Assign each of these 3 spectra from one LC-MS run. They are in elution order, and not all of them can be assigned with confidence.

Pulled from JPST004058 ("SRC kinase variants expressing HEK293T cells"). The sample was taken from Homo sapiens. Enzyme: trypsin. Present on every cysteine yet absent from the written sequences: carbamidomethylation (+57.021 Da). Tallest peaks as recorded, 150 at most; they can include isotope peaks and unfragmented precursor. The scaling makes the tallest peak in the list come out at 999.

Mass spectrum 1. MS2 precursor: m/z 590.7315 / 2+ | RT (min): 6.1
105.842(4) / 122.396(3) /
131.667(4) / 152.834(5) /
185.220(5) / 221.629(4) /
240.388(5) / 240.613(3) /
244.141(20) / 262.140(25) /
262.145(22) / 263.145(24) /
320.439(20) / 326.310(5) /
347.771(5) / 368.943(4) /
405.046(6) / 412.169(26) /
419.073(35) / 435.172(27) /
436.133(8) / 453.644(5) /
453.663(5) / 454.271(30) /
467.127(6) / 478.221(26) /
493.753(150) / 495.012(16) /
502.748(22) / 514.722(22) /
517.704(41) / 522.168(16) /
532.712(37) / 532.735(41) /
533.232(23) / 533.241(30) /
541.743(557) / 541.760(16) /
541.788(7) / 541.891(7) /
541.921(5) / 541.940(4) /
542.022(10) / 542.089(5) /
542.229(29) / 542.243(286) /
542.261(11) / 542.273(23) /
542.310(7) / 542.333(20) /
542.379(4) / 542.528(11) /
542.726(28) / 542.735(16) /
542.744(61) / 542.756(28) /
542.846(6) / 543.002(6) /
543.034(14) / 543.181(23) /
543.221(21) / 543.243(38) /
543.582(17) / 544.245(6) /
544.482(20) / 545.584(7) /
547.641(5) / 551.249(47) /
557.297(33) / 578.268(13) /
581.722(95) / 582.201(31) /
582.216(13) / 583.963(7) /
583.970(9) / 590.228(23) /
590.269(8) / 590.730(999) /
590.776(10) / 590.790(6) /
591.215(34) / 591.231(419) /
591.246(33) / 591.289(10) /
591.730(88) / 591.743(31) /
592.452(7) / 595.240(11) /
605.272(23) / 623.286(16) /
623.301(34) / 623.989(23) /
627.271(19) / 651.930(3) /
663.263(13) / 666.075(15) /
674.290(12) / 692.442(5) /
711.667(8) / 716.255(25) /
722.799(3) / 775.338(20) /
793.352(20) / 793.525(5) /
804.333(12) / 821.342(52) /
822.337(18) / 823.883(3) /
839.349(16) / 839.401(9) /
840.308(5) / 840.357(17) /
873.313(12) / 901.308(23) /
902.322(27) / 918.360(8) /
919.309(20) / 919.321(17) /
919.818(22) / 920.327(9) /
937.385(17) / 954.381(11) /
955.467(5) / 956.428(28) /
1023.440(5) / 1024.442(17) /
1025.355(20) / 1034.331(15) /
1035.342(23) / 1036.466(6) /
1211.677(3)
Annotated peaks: 262.140 y2, 244.141 b2, 919.321 b7, 839.349 y7-H3PO4, 919.309 y7-H2O, 522.168 b4-H2O, 605.272 b5-H3PO4, 821.342 b7-H3PO4, 901.308 b7-H2O, 541.743 prec-H3PO4++, 581.722 prec-H2O++, 582.216 prec-NH3++, 590.730 prec++, 840.357 y7-H3PO4 isotope, 920.327 b7 isotope
What it could be:
1. RSES(ph)YSEDK [likely, 80%]
2. RS(ph)ESYSEDK [long shot, 5%]
3. RSESYS(ph)EDK [long shot, 5%]
Too few site-determining ions to place the modification firmly.

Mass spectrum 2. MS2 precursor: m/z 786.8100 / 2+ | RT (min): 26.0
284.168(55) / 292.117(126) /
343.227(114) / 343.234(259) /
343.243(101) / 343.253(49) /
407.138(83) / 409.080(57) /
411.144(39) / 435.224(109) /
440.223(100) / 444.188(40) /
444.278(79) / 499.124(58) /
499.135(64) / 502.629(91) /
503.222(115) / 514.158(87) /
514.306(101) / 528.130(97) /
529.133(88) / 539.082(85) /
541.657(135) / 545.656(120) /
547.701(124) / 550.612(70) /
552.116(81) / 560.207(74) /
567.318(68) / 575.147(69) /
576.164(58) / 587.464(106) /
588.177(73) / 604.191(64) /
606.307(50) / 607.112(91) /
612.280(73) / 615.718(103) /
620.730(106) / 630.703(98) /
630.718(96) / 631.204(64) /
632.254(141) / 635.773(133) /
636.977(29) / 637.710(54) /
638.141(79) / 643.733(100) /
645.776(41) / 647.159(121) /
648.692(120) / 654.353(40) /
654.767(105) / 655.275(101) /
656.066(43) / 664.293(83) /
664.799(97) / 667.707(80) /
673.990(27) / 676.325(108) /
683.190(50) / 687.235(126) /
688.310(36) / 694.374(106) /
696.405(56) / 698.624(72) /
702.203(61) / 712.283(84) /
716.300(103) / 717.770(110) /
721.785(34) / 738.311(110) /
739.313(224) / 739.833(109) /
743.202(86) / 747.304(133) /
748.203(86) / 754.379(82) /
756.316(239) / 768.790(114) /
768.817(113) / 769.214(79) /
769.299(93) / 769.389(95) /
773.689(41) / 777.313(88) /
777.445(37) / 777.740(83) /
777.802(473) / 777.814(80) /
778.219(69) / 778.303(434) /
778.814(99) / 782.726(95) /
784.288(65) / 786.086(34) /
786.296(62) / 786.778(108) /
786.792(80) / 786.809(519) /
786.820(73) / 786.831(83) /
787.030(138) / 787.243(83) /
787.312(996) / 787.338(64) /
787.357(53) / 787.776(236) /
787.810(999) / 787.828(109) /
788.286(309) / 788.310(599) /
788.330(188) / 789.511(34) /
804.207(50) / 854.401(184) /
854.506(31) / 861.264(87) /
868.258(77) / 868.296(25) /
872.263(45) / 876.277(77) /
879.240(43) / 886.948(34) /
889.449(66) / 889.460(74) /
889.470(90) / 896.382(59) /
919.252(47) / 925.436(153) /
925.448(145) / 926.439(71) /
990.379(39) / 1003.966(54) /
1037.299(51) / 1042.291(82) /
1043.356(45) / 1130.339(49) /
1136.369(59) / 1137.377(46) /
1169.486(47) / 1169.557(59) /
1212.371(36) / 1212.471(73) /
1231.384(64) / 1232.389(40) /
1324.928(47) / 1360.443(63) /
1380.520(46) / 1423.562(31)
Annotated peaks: 343.234 y3, 444.278 y4, 694.374 y6, 854.401 y7, 925.448 y8, 879.240 b7, 654.767 y11-H2O++, 1423.562 y12-H2O, 712.283 y12-H2O++, 868.296 b8-H3PO4, 1212.371 b10-H2O, 777.802 prec-H2O++, 786.809 prec++, 778.303 prec-H2O++ isotope
What it could be:
1. MDGT(ph)YACSYTPVK [likely, 80%]
2. MDGTY(ph)ACSYTPVK [long shot, 10%]
Too few site-determining ions to place the modification firmly.

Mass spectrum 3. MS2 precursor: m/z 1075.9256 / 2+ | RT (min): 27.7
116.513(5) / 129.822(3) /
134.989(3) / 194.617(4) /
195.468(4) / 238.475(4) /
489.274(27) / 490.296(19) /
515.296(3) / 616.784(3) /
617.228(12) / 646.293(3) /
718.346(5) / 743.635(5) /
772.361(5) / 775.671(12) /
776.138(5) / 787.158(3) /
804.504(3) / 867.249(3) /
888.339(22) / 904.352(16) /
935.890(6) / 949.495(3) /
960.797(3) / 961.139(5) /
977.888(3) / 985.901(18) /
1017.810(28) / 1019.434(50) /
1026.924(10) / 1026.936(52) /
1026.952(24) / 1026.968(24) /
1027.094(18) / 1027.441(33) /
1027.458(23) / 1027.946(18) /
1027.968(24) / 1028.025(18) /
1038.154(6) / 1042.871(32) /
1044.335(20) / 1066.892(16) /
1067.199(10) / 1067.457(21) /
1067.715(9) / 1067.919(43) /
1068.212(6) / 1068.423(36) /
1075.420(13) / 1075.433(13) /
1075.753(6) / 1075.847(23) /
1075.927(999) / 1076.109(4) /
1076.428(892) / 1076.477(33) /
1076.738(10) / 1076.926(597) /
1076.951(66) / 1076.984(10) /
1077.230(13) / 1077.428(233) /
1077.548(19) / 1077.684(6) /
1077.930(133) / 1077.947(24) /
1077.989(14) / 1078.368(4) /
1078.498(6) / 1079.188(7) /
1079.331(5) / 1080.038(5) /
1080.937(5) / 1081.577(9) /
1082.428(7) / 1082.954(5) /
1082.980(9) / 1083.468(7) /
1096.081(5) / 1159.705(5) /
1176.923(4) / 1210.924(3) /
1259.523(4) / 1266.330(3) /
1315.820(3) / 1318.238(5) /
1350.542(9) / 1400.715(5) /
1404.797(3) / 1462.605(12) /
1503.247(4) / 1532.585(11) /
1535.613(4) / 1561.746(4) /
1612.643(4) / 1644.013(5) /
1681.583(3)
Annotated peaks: 489.274 y4, 718.346 y6, 1019.434 y9, 1350.542 y12, 888.339 b7, 1026.936 prec-H3PO4++, 1075.927 prec++, 1076.428 prec++ isotope, 1076.926 prec++ 2nd isotope
What it could be:
1. DYLLS(ph)ESEDEGDNDGERK [toss-up, 45%]
2. DY(ph)LLSESEDEGDNDGERK [toss-up, 45%]
Too few site-determining ions to place the modification firmly.